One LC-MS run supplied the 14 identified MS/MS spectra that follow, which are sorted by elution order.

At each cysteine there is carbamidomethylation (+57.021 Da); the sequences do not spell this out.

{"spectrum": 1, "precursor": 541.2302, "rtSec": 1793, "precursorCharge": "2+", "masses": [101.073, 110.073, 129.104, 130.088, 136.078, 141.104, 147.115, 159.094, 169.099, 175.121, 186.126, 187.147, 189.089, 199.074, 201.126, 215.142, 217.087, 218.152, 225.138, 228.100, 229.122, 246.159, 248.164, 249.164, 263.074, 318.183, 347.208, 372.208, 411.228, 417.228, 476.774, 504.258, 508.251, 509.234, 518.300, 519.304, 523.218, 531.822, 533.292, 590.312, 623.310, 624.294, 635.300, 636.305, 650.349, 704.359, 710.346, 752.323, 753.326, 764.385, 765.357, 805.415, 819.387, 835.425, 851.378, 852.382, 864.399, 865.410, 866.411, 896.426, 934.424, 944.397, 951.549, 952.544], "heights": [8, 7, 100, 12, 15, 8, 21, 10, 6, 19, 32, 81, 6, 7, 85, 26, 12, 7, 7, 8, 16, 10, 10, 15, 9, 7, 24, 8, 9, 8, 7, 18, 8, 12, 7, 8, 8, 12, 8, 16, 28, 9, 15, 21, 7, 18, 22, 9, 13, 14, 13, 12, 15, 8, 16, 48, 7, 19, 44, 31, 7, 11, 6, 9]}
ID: M[Oxidation]DDNGWTAR 90%
Modifications: oxidation on M1
Share of listed intensity explained: 13%
Measured neutral mass: 1080.446 Da
Ions assigned: 159.09 = Imm-W; 175.12 = y1; 199.07 = b2-CH4SO; 246.16 = y2; 263.07 = b2; 347.21 = y3; 509.23 = parent-CH4SO^2; 533.29 = y4; 590.31 = y5; 704.36 = y6; 819.39 = y7
Apparently also in the isolation window: DISEMSGGQR (2+), giving 229.12 = b2; 417.23 = y4; 504.26 = y5; 635.30 = y6; 851.38 = y8

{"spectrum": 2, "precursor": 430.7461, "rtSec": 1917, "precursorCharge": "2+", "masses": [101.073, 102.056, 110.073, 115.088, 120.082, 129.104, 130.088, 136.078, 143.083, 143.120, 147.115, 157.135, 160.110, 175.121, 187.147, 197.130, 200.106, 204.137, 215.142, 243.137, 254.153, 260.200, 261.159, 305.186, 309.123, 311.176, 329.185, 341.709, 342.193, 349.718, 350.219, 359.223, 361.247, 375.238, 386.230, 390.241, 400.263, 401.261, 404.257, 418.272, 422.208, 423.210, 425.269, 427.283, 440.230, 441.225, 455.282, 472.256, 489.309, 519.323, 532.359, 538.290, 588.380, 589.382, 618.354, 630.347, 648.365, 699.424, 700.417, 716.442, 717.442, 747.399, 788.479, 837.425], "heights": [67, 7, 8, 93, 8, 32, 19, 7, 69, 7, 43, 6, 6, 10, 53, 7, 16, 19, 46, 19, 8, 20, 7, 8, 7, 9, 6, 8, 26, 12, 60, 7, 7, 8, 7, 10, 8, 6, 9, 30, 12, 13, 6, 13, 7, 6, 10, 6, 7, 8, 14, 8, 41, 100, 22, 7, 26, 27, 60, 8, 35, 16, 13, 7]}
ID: LEEVSVGK 99%
Modifications: none
Share of listed intensity explained: 19%
Protein: Phosphopentomutase (deoB, A0AAW9JTJ2)
Measured neutral mass: 859.478 Da
Ions assigned: 102.06 = Imm-E; 129.10 = y1-H2O; 130.09 = y1-NH3; 147.12 = y1; 204.14 = y2; 215.14 = a2; 243.14 = b2; 390.24 = y4; 489.31 = y5; 618.35 = y6; 747.40 = y7

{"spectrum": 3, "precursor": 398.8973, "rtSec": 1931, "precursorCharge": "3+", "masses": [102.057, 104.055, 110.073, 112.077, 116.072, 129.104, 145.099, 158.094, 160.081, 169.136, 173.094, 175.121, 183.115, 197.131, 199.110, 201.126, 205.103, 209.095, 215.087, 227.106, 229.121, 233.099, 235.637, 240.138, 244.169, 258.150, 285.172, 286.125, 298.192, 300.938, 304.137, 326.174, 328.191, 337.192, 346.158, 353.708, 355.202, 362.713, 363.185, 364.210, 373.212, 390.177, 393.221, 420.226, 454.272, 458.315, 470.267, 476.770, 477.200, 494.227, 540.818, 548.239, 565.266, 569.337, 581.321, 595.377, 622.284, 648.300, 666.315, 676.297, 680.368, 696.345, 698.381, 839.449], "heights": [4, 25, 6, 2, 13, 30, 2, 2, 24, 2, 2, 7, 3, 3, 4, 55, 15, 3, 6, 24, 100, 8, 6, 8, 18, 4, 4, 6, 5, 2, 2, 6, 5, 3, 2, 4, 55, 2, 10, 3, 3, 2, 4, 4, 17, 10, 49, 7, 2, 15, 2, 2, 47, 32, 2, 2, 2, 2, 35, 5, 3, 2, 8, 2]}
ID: NKLDEHGLLR 90%
Modifications: none
Share of listed intensity explained: 8%
Measured neutral mass: 1193.670 Da
Ions assigned: 102.06 = Imm-E; 110.07 = Imm-H; 158.09 = y1-NH3; 175.12 = y1; 298.19 = y5^2; 353.71 = y6-H2O^2; 362.71 = y6^2; 393.22 = parent-NH3^3; 420.23 = y7^2; 458.32 = y4; 476.77 = y8^2; 540.82 = y9^2; 595.38 = y5; 839.45 = y7

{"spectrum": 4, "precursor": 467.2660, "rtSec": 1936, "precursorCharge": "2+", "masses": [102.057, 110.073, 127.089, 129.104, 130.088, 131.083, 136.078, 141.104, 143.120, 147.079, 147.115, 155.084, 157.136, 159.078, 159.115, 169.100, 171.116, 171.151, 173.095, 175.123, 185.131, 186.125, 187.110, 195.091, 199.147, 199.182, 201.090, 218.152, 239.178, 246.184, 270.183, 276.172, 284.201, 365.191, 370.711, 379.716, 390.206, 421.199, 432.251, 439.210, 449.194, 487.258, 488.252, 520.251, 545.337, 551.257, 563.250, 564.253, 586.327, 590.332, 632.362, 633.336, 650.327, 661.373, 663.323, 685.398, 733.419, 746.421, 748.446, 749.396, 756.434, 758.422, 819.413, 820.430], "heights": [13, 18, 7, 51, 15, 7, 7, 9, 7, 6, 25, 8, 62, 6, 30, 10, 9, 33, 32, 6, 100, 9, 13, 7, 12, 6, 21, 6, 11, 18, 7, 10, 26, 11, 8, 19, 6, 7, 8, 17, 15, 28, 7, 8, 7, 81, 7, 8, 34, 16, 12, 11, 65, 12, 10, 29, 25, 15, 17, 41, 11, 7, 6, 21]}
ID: LAVVGEM[Oxidation]AK 99%
Modifications: oxidation on M7
Share of listed intensity explained: 53%
Protein: 6-phospho-beta-glucosidase (RAK27_10785, A0AAW9JV47)
Measured neutral mass: 932.517 Da
Ions assigned: 102.06 = Imm-E; 129.10 = y1-H2O; 130.09 = y1-NH3; 147.12 = y1; 157.14 = a2; 185.13 = b2; 218.15 = y2; 270.18 = internal AVV; 284.20 = b3; 365.19 = y3; 487.26 = y5-CH4SO; 551.26 = y5; 586.33 = y6-CH4SO; 650.33 = y6; 685.40 = y7-CH4SO; 749.40 = y7; 756.43 = y8-CH4SO; 820.43 = y8

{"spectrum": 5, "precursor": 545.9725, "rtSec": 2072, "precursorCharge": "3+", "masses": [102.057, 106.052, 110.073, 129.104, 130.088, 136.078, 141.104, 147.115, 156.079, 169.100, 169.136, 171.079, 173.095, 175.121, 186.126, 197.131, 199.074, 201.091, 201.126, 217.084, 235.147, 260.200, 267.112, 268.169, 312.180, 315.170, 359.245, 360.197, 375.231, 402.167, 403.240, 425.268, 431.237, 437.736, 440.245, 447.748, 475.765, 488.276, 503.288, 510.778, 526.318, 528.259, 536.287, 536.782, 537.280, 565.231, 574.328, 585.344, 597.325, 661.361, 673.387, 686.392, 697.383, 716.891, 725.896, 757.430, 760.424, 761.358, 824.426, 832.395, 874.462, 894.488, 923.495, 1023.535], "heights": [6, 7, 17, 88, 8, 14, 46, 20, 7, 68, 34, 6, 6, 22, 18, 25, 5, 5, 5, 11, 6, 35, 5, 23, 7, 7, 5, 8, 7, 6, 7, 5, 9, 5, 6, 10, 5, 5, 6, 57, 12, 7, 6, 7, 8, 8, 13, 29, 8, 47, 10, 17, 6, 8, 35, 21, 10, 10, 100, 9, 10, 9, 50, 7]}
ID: GKGSLGIEHATPEAIR 99%
Modifications: none
Share of listed intensity explained: 29%
Protein: Ribonuclease M5 (rnmV, A0AAW9JRD6)
Measured neutral mass: 1634.896 Da
Ions assigned: 102.06 = Imm-E; 110.07 = Imm-H; 169.10 = b2-NH3; 175.12 = y1; 186.13 = b2; 315.17 = internal GSLG; 359.25 = y3; 431.24 = b9-H2O^2; 440.25 = b9^2; 447.75 = y8^2; 475.77 = b10^2; 585.34 = y5; 597.33 = y11^2; 686.39 = y6; 697.38 = y13^2; 716.89 = y14-H2O^2; 725.90 = y14^2; 757.43 = y7; 894.49 = y8; 1023.54 = y9

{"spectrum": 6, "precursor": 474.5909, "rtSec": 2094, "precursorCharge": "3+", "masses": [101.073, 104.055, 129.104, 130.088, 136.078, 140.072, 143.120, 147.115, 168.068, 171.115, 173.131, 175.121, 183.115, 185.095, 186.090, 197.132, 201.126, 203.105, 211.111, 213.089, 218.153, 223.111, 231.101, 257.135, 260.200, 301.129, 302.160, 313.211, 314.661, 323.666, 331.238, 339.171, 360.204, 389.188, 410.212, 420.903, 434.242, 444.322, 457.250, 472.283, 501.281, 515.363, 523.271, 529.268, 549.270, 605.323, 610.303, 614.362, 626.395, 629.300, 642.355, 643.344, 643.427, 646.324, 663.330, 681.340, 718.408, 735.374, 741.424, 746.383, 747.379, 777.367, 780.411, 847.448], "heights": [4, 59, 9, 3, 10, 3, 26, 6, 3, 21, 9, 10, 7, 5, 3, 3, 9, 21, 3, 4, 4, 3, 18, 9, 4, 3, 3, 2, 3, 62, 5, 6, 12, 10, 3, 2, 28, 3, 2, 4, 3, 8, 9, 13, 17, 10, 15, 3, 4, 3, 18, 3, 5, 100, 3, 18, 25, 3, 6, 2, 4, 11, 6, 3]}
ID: KGDEVIVASYGQR 99%
Modifications: none
Share of listed intensity explained: 18%
Protein: Endonuclease MutS2 (mutS2, A0AAW9JPK1)
Measured neutral mass: 1420.751 Da
Ions assigned: 101.07 = Imm-Q; 136.08 = Imm-Y; 175.12 = y1; 360.20 = y3; 523.27 = y4; 529.27 = b5; 610.30 = y5; 614.36 = a6; 642.36 = b6; 663.33 = y6-H2O; 681.34 = y6; 741.42 = b7; 780.41 = y7
Apparently also in the isolation window: GLMPDGTTR (2+), giving 171.12 = b2; 302.16 = b3; 434.24 = y4; 549.27 = y5; 646.32 = y6; 777.37 = y7

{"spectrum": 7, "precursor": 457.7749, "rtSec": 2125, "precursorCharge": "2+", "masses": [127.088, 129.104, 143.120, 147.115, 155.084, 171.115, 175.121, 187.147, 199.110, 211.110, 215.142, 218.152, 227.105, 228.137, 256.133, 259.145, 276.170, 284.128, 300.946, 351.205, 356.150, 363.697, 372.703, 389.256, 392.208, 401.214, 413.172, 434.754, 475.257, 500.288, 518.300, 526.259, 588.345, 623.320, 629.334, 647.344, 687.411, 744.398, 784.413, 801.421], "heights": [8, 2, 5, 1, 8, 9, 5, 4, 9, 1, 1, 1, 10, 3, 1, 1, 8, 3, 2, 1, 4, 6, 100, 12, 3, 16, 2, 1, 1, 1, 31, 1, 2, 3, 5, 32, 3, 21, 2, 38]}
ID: INVIQEAK 85%
Modifications: none
Share of listed intensity explained: 4%
Protein: Peptidyl-prolyl cis-trans isomerase (RAK27_05850, A0AAW9JU83)
Measured neutral mass: 913.535 Da
Ions assigned: 129.10 = y1-H2O; 147.12 = y1; 211.11 = b2-NH3; 218.15 = y2; 228.14 = b2; 475.26 = y4; 588.35 = y5; 687.41 = y6
Apparently also in the isolation window: LGPEEITR (2+), giving 171.12 = b2; 175.12 = y1; 276.17 = y2; 389.26 = y3; 518.30 = y4; 526.26 = b5; 647.34 = y5; 744.40 = y6; 801.42 = y7

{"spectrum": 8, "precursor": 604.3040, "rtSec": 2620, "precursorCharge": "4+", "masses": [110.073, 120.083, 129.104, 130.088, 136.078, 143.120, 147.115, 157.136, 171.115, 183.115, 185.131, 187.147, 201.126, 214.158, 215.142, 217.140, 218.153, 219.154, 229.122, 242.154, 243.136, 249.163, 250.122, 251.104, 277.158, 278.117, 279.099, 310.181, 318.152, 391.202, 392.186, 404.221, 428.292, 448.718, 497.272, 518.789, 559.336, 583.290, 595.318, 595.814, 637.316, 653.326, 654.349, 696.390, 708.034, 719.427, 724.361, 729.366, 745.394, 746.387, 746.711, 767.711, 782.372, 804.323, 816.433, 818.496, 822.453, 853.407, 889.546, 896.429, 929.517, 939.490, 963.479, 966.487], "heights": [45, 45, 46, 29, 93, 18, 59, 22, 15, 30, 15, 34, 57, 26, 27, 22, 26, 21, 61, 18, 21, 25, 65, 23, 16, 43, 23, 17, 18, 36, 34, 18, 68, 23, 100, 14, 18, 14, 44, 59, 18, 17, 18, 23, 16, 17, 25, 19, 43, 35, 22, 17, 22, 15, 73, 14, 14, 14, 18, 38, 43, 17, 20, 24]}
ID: IDYIVHQM[Oxidation]AM[Oxidation]AGLDQHMPLAK 99%
Modifications: oxidation on M8 and oxidation on M10
Share of listed intensity explained: 34%
Protein: Aldehyde-alcohol dehydrogenase (adhE, A0AAW9JXB7)
Measured neutral mass: 2413.187 Da
Ions assigned: 110.07 = Imm-H; 129.10 = y1-H2O; 130.09 = y1-NH3; 136.08 = Imm-Y; 147.12 = y1; 201.13 = a2; 218.15 = y2; 229.12 = b2; 242.15 = internal AGL; 392.19 = b3; 404.22 = y7-NH3^2; 428.29 = y4; 559.34 = y5; 637.32 = y17^3; 696.39 = y6; 729.37 = y19^3; 767.71 = y20^3; 939.49 = y8

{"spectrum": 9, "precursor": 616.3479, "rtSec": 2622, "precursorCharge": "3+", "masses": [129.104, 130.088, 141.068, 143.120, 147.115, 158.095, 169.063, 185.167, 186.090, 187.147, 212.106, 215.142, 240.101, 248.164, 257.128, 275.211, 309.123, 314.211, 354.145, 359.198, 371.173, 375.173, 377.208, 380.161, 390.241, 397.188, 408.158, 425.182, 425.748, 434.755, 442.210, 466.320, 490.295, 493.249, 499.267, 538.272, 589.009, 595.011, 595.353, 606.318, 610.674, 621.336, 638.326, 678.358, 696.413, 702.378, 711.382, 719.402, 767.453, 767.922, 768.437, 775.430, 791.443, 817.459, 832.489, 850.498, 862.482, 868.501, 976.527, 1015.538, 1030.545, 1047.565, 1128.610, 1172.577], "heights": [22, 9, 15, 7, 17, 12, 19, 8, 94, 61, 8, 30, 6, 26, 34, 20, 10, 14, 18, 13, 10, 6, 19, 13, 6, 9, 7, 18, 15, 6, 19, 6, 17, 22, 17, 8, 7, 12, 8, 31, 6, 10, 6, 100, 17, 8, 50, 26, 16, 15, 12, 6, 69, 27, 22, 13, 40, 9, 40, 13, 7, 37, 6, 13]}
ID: RPVITEATM[Oxidation]LITDDKK 99%
Modifications: oxidation on M9
Share of listed intensity explained: 23%
Protein: Large ribosomal subunit protein uL23 (rplW, A0AAW9JV42)
Measured neutral mass: 1846.022 Da
Ions assigned: 129.10 = y1-H2O; 130.09 = y1-NH3; 147.12 = y1; 275.21 = y2; 390.24 = y3; 425.75 = b8-H2O^2; 434.76 = b8^2; 466.32 = b4; 499.27 = b9-H2O^2; 595.01 = parent-CH4SO^3; 606.32 = y5; 610.67 = parent-NH3^3; 696.41 = b6; 702.38 = y6-NH3; 719.40 = y6; 767.45 = b7; 832.49 = y7; 850.50 = b8-H2O; 868.50 = b8; 1015.54 = b9
Apparently also in the isolation window: ANANALGMIETK (2+), giving 186.09 = b2; 248.16 = y2; 257.13 = b3; 371.17 = b4; 377.21 = y3; 442.21 = b5; 490.30 = y4; 621.34 = y5; 678.36 = y6; 791.44 = y7; 862.48 = y8; 976.53 = y9; 1047.57 = y10

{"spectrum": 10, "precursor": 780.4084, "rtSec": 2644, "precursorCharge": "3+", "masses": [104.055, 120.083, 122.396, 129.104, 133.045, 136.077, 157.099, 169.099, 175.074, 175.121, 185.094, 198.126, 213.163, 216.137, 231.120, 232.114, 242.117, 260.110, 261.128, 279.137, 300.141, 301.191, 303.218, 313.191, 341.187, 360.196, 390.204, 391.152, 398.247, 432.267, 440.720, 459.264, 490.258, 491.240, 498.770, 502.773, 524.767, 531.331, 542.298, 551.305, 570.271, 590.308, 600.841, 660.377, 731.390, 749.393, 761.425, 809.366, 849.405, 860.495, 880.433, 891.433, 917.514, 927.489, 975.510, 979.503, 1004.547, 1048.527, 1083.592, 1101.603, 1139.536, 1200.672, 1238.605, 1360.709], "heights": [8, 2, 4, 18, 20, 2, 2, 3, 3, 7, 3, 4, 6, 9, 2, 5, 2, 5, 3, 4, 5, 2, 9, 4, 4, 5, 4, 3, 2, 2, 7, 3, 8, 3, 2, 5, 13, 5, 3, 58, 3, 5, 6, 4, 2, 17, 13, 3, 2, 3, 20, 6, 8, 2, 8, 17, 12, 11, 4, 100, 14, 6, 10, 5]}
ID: SSSKPYVMVCVPSGVTEVEKR 99%
Modifications: only the fixed ones
Share of listed intensity explained: 87%
Protein: Cell shape-determining protein MreB (mreB, A0AAW9JX55)
Measured neutral mass: 2338.203 Da
Ions assigned: 104.06 = Imm-M; 129.10 = internal GV-CO; 133.05 = Imm-C(cam); 136.08 = Imm-Y; 157.10 = internal GV; 175.07 = b2; 175.12 = y1; 185.09 = internal PS; 198.13 = internal SK-H2O; 216.14 = internal SK; 231.12 = internal VM; 232.11 = internal VC-CO; 242.12 = internal PSG; 260.11 = internal VC; 261.13 = internal PY; 303.22 = y2; 313.19 = internal SKP; 341.19 = internal VPSG; 360.20 = internal PYV; 390.20 = b4; 391.15 = internal MVC; 440.72 = b8^2; 459.26 = y8^2; 490.26 = b9^2; 491.24 = internal PYVM; 502.77 = y9^2; 531.33 = y4; 542.30 = y10-H2O^2; 551.31 = y10^2; 570.27 = b10^2; 590.31 = internal PYVMV; 600.84 = y11^2; 660.38 = y5; 749.39 = b7; 761.43 = y6; 860.50 = y7; 880.43 = b8; 917.51 = y8; 975.51 = y17^2; 979.50 = b9; 1004.55 = y9; 1083.59 = y10-H2O; 1101.60 = y10; 1139.54 = b10; 1200.67 = y11; 1238.61 = b11; 1360.71 = y12

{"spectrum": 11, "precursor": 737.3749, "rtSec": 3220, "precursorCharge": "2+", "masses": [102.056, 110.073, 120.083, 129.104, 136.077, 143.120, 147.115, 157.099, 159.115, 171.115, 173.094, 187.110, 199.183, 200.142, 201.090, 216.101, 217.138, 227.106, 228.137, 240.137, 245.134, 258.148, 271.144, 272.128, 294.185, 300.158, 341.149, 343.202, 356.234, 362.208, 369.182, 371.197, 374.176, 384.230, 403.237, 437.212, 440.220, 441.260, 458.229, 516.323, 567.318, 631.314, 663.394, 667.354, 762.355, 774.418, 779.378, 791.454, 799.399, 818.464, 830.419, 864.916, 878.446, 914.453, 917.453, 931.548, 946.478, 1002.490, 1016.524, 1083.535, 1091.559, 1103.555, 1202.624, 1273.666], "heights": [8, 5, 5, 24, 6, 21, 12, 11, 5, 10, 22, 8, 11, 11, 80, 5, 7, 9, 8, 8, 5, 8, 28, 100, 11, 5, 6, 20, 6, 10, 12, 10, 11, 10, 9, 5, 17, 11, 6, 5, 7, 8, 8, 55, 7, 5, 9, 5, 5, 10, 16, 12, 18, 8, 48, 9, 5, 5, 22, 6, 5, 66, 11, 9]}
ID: AEAVSVSYPEFFK 99%
Modifications: none
Share of listed intensity explained: 65%
Protein: 3-phosphoshikimate 1-carboxyvinyltransferase (aroA, A0AAW9JVI0)
Measured neutral mass: 1472.735 Da
Ions assigned: 102.06 = Imm-E; 120.08 = Imm-F; 129.10 = y1-H2O; 136.08 = Imm-Y; 147.12 = y1; 159.12 = internal VS-CO; 173.09 = a2; 187.11 = internal VS; 201.09 = b2; 227.11 = internal PE; 240.14 = internal AVS-H2O; 258.15 = internal AVS; 272.13 = b3; 294.19 = y2; 343.20 = a4; 371.20 = b4; 374.18 = internal PEF; 440.22 = b5-H2O; 441.26 = y3; 458.23 = b5; 667.35 = y5; 830.42 = y6; 917.45 = y7; 1016.52 = y8; 1103.56 = y9; 1202.62 = y10; 1273.67 = y11
Apparently also in the isolation window: LGEHNIDVLEGNEQFINAAK (3+), giving 171.12 = b2; 300.16 = b3; 403.24 = y4; 516.32 = y5; 663.39 = y6; 779.38 = b7; 791.45 = y7; 878.45 = b8; 1091.56 = y10

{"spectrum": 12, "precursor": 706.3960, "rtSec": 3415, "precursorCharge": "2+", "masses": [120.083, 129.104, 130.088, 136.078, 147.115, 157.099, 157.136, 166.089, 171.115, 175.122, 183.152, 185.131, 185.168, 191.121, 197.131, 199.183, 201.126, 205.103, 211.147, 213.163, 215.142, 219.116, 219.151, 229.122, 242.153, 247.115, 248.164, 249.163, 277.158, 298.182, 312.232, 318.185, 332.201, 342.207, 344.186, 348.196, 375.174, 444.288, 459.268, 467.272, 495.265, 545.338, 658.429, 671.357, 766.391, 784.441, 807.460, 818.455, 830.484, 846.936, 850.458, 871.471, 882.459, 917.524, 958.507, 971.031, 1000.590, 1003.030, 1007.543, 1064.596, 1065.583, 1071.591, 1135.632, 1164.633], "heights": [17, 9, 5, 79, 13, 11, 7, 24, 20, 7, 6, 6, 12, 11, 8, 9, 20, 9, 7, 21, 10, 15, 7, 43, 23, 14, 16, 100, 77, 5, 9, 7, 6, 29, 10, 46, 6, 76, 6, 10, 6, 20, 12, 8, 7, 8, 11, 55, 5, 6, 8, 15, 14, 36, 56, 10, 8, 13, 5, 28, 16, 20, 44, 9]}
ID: YLAFVCLTPVTK 99%
Modifications: only the fixed ones
Share of listed intensity explained: 61%
Protein: Thiamine diphosphokinase (RAK27_17190, A0AAW9K982)
Measured neutral mass: 1410.777 Da
Ions assigned: 120.08 = Imm-F; 129.10 = y1-H2O; 130.09 = y1-NH3; 136.08 = Imm-Y; 147.12 = y1; 157.14 = internal LA-CO; 185.13 = internal LA; 191.12 = internal AF-CO; 197.13 = internal PV; 201.13 = internal VT; 215.14 = internal LT; 219.12 = internal AF; 248.16 = y2; 249.16 = a2; 277.16 = b2; 298.18 = internal TPV; 318.19 = internal AFV; 332.20 = internal LAF; 348.20 = b3; 375.17 = internal CLT; 444.29 = y4; 459.27 = y8^2; 467.27 = a4; 495.27 = b4; 545.34 = y5; 818.46 = y7; 917.52 = y8; 1064.60 = y9; 1135.63 = y10; 1164.63 = b10

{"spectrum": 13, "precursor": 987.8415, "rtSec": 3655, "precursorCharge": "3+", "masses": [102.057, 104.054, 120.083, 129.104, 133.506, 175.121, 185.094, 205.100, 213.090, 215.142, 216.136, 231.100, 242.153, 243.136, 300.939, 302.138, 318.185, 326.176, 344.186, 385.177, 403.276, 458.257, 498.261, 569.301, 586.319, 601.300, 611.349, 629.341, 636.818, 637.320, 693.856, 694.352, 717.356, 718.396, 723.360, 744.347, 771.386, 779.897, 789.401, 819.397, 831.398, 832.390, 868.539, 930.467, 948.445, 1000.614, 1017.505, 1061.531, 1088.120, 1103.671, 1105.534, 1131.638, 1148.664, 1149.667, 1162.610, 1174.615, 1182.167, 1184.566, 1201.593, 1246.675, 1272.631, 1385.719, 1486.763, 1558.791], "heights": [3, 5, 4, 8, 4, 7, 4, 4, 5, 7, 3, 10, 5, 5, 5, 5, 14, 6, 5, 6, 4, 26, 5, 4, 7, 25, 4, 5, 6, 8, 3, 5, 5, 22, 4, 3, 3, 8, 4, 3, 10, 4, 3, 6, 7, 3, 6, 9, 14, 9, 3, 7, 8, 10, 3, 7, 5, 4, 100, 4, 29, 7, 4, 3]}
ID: ISKEEMTEILTEATLAPSSVNMQPWR 99%
Modifications: none
Share of listed intensity explained: 61%
Protein: Nitroreductase family protein (RAK27_07095, A0AAW9K3Z7)
Measured neutral mass: 2960.503 Da
Ions assigned: 102.06 = Imm-E; 104.05 = Imm-M; 175.12 = y1; 185.09 = internal PS; 213.09 = internal TE-H2O; 215.14 = internal LT; 216.14 = internal SK; 231.10 = internal TE; 243.14 = internal EI; 302.14 = internal TEA; 326.18 = internal TEI-H2O; 344.19 = internal TEI; 569.30 = b5-H2O; 586.32 = y4; 601.30 = y10^2; 636.82 = y11^2; 637.32 = y11^2 isotope; 693.86 = b12-H2O^2; 694.35 = b12-H2O^2 isotope; 717.36 = y5; 779.90 = b14-H2O^2; 819.40 = b7; 831.40 = y6; 930.47 = y7; 948.45 = b8; 1017.51 = y8; 1061.53 = b9; 1174.62 = b10; 1184.57 = y10-NH3; 1201.59 = y10; 1272.63 = y11; 1385.72 = y12; 1486.76 = y13; 1558.79 = b14-H2O

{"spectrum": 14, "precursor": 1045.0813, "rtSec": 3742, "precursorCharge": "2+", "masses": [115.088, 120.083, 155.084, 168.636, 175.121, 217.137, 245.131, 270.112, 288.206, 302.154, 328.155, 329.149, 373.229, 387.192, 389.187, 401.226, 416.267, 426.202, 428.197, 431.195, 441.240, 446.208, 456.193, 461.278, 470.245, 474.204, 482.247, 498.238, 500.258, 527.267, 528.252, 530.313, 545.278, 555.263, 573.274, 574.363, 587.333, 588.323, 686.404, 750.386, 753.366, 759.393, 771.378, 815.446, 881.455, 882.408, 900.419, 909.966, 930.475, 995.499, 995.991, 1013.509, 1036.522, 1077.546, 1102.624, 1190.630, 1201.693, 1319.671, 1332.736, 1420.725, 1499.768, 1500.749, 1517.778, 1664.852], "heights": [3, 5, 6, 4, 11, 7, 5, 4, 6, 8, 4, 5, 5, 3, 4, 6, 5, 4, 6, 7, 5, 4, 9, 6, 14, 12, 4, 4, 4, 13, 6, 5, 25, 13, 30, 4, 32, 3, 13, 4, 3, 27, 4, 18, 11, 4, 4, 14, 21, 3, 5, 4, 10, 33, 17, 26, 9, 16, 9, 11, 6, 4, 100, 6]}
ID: VATGLDSLMVGETQILSQVK 90%
Modifications: none
Share of listed intensity explained: 9%
Measured neutral mass: 2088.148 Da
Ions assigned: 461.28 = y4; 574.36 = y5; 815.45 = y15-H2O^2; 1102.62 = y10; 1201.69 = y11; 1332.74 = y12
Apparently also in the isolation window: VGDGPFPTELFDEVGNQIR (2+), giving 175.12 = y1; 288.21 = y2; 329.15 = b4; 416.27 = y3; 426.20 = b5; 530.31 = y4; 573.27 = b6; 587.33 = y5; 686.40 = y6; 771.38 = b8; 900.42 = b9; 930.48 = y8; 1013.51 = b10; 1077.55 = y9; 1190.63 = y10; 1319.67 = y11; 1420.73 = y12; 1517.78 = y13; 1664.85 = y14

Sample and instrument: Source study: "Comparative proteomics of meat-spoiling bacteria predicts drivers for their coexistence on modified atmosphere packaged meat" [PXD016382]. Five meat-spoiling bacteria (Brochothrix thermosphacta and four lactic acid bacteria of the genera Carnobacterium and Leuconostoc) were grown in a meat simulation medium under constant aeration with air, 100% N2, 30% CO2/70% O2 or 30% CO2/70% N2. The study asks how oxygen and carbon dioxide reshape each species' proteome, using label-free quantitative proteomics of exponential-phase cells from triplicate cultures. Sample details: material: bacterial cells; medium: meat simulation medium; time: exponential growth phase. For digestion, trypsin was used. The instrument in this experiment was Q Exactive HF-X; ions were fragmented by HCD.